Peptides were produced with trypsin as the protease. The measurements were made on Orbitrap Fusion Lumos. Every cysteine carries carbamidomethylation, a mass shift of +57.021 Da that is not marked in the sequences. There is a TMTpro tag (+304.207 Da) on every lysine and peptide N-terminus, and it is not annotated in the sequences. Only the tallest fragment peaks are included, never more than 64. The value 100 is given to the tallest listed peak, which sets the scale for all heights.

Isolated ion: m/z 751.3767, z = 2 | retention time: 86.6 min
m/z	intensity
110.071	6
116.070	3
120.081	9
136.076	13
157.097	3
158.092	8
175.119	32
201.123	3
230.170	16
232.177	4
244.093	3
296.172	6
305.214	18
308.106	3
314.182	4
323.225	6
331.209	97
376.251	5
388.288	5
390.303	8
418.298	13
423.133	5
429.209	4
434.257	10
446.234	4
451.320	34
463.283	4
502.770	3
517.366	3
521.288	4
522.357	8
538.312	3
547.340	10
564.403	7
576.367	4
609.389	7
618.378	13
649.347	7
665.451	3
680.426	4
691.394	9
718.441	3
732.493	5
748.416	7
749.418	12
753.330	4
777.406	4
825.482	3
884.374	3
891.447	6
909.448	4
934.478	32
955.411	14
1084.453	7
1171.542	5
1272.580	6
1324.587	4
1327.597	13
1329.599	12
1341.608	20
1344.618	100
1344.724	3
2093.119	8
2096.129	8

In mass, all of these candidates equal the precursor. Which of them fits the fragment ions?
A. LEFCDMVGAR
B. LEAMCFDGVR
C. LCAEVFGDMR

B fits best. Match counts for b and y ions: 5 for A, 13 for B and 3 for C.

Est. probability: 99%
Fragment assignments: 331.209 y3; 175.119 y1; 305.214 cleaved tag; 955.411 y8; 618.378 b3; 418.298 b1; 749.418 b4; 547.340 b2; 120.081 imm F; 158.092 y1-NH3; 390.303 a1; 1084.453 y9; 423.133 int(CFD); 1171.542 b7; 909.448 b5; 314.182 y3-NH3; 753.330 y6; 429.209 y4-NH3; 446.234 y4; 884.374 y7